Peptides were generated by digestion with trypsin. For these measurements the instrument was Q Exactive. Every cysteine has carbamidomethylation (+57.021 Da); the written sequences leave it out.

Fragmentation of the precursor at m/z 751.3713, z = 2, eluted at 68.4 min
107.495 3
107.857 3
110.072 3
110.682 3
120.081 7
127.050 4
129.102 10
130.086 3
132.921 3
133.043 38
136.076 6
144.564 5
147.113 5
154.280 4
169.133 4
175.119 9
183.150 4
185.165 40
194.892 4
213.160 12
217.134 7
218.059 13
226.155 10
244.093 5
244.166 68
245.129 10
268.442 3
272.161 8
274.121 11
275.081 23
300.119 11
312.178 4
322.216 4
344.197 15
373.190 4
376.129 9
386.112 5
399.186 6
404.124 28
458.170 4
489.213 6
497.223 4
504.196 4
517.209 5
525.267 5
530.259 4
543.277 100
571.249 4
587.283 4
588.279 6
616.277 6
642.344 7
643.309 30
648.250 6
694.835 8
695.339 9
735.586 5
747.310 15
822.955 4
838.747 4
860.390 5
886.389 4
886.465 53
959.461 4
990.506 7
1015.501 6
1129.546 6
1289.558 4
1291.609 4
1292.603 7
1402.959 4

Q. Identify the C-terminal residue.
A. K, that is, lysine.

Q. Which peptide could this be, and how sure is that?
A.
* VLCGGEPFVPSDPK (almost certain)

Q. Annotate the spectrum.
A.
543.277	y5
244.166	y2
886.465	y8
185.165	a2
133.043	Imm-C(cam)
643.309	int(PFVPSD)
404.124	int(CGGE)
275.081	int(CGG)
344.197	int(PFV)
218.059	int(CG)
213.160	b2
300.119	int(PSD)
274.121	int(LC)
245.129	int(PF)
129.102	y1-H2O
226.155	y2-H2O
217.134	int(PF-CO)
120.081	Imm-F
642.344	y6
1015.501	y9
616.277	b6
588.279	a6
399.186	int(VPSD)
1129.546	y11
244.093	int(GGE)
860.390	b8
147.113	y1
525.267	y5-H2O
373.190	b3
959.461	b9
130.086	y1-NH3

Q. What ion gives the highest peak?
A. What appears at m/z 543.277 is y5, namely the last 5 residues (PSDPK), charge 1+.

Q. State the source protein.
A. Aldehyde dehydrogenase 9 family, member A1a, tandem duplicate 2 (LOC127350611, A0A8P4JYZ5), residues 405 to 418; it is shared, with other genes numbering 3.